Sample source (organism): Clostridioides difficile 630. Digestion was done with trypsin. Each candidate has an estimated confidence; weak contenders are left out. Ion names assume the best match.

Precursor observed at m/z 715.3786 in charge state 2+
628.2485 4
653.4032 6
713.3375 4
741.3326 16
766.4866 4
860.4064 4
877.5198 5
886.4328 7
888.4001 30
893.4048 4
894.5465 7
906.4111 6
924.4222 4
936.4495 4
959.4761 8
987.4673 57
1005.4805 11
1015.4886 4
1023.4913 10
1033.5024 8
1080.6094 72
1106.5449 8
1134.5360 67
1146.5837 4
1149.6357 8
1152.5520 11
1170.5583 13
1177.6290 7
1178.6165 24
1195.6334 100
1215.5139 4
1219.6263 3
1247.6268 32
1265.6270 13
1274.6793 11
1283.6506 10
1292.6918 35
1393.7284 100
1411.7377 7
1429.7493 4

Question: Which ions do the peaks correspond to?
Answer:
| m/z | ion |
|---|---|
| 653.4032 | y5 |
| 766.4866 | y6 +I |
| 894.5465 | y7 +Q |
| 1080.6094 | y9 +GE |
| 1195.6334 | y10 +N[Deamidated] |
| 1292.6918 | y11 +P |
| 924.4222 | b8 |
| 1023.4913 | b9 +V |
| 1170.5583 | b10 +F |
| 1283.6506 | b11 +L |
| 877.5198 | y7-NH3 |
| 1177.6290 | y10-H2O |
| 1178.6165 | y10-NH3 |
| 1274.6793 | y11-H2O |
| 906.4111 | b8-H2O |
| 1005.4805 | b9-H2O |
| 1152.5520 | b10-H2O |
| 1265.6270 | b11-H2O |
| 1429.7493 | prec |

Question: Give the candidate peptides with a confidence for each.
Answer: {"HPN[Deamidated]GEQIFVFLK": "high, 99%"}

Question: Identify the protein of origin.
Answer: Cupin type-2 domain-containing protein (CD630_18800, Q187J3), residues 50 to 61.